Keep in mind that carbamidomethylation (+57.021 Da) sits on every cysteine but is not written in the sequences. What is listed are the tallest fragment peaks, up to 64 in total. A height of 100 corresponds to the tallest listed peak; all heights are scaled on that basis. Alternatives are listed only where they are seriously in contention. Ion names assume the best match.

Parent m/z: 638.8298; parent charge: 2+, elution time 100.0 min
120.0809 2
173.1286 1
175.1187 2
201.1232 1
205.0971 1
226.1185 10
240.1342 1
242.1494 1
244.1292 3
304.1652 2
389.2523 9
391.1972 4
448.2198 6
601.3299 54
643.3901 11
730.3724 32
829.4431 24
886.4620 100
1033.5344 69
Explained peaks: F immonium 120.0809, y1 175.1187, int(FG) 205.0971, b2-H2O 226.1185, b2 244.1292, int(VFG) 304.1652, y3 389.2523, b3 391.1972, b4 448.2198, y5 601.3299, y6 730.3724, y7 829.4431, y8 886.4620, y9 1033.5344
Best match: (carb)-TVFGVEPDLTR [highly likely, 90%]
Theoretical neutral mass: 1275.6459 Da
Mass error: -0.7 ppm
Bonds covered: 7 of 10
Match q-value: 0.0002

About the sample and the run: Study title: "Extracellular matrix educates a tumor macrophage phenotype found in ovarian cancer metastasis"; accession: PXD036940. organism=Homo sapiens. The study asks whether the tumor extracellular matrix directly educates tumor-associated macrophage phenotypes in ovarian cancer omental metastasis. Patient metastatic tissues were decellularized, and their ECM composition was profiled by ECM-focused proteomics; these profiles were grouped into ECM composition groups and related to disease score and immune cell counts. Monocytes were then cultured on the decellularized tissues. Sample details: clinical group: ovarian cancer metastasis; extract: ECM enrichment, urea solubilization, trypsin digest. Proteins were cut into peptides with trypsin. Measured on Q Exactive.